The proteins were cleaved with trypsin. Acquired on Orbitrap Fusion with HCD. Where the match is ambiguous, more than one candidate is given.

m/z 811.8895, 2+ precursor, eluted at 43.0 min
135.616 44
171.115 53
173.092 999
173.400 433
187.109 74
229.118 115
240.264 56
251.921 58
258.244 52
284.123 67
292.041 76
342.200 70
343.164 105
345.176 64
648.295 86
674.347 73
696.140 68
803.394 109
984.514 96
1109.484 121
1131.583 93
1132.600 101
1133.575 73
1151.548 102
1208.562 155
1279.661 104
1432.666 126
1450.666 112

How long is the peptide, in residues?
Its length is 15 residues.

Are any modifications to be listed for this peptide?
None.

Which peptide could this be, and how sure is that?
  DLIFGQEYGQGLEPG (0.99)

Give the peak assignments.
internal GL	171.12
y2	173.09
b2	229.12
y3-H2O	284.12
b3	342.20
b6	674.35
b7	803.39
b10	1151.55
b11	1208.56
b13-H2O	1432.67
b13	1450.67

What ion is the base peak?
Peak m/z 173.092 -> y2: the last 2 residues (PG), charge 1+.